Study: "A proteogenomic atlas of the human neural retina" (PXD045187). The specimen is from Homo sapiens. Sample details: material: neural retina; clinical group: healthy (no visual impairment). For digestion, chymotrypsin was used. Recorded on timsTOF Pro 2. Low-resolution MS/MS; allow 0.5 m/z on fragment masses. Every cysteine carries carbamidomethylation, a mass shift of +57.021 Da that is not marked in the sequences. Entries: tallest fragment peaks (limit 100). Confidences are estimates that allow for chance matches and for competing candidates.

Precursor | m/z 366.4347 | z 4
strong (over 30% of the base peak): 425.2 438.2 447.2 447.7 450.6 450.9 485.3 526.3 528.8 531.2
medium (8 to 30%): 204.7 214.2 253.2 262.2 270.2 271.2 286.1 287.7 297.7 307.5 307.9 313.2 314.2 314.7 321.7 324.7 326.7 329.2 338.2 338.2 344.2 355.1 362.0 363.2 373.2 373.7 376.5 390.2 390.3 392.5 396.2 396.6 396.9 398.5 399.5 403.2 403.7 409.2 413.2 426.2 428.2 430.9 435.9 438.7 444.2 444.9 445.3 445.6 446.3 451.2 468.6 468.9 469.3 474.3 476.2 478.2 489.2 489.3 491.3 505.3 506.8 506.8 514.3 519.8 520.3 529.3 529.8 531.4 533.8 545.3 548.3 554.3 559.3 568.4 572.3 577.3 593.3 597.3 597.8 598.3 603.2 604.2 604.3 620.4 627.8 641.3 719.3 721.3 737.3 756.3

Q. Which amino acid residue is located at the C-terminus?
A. The residue is tyrosine (Y).

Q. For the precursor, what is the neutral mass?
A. Applying (m/z − 1.00728) × 4 yields 1461.710 Da.

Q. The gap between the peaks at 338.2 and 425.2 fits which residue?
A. Difference 87.0, in line with serine (S) (residue mass 87.0).

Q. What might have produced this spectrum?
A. IRHSGRDDTSRY
Chance of being right: 99%

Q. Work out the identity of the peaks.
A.
528.8 y9++
485.3 y8++
450.6 y11+++
526.3 y4+
425.2 y3+
270.2 b2+
338.2 y2+
426.2 y3+ 13C
597.3 y10++
756.3 y6+
641.3 y5+ or b11++

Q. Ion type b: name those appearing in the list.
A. b2.

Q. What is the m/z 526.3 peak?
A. m/z 526.3 is due to y4+, that is, the last 4 residues (TSRY), charge 1+.

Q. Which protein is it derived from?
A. U1 small nuclear ribonucleoprotein 70 kDa (SNRNP70, P08621), residues 208 to 219.

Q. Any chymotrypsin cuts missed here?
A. No, none.